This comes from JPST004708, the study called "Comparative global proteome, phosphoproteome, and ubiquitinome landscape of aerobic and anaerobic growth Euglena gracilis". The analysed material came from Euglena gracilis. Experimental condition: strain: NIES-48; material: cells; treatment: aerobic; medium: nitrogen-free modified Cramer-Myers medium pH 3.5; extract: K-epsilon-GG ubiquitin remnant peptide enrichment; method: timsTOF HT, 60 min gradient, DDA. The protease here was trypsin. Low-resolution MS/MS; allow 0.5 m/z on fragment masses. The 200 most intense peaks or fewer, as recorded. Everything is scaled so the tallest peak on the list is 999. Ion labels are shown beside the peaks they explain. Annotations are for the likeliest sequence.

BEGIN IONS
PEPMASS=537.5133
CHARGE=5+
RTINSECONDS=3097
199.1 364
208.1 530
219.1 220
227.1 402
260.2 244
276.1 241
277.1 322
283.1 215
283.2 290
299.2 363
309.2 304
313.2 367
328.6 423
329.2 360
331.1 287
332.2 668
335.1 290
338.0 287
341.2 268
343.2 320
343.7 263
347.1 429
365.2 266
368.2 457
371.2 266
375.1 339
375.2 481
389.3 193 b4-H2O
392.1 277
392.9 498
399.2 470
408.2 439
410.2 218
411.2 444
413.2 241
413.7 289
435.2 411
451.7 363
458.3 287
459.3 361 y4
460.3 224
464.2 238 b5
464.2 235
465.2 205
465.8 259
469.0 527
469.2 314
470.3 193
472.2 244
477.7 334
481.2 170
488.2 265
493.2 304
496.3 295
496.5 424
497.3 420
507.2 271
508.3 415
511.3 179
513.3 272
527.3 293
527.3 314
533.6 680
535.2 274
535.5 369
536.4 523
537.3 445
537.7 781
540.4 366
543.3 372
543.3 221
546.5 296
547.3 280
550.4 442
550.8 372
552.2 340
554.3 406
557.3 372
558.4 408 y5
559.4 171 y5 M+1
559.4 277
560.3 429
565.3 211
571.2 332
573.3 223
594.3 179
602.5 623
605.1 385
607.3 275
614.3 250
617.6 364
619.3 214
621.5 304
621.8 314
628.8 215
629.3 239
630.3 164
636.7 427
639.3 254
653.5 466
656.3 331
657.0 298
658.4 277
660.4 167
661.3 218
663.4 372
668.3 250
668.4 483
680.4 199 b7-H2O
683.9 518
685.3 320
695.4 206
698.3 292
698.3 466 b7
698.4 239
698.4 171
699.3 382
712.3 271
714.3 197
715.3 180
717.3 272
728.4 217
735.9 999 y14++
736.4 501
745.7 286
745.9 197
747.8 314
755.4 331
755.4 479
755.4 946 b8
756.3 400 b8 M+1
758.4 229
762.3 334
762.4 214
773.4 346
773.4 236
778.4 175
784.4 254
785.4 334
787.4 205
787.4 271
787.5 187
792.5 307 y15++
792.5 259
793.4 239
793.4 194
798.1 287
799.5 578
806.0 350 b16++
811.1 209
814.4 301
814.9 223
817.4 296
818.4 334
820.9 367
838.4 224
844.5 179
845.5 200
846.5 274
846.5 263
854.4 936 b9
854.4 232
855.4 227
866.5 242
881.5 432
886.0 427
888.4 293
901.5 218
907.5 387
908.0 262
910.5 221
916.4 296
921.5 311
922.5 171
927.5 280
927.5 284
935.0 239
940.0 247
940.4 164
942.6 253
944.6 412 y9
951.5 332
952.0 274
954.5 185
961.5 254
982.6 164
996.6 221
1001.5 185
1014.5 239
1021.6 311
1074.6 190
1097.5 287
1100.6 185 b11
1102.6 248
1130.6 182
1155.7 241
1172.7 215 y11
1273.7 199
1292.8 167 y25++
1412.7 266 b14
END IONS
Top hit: VIGHGSFGVVFLAKVVETGEVVAIKK
Match probability: 0.99
Alternative assignments: none found
Modified residues: none | Chemical formula: C126H207N31O33 | Theoretical neutral mass: 2682.5473 Da | Explained intensity: 11% | Cleavages seen: 13 of 25 | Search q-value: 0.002 | Order not shown by the fragments: I2-G5, S6-F7, V10-F11, A13-K14, T18-V21, A23-K26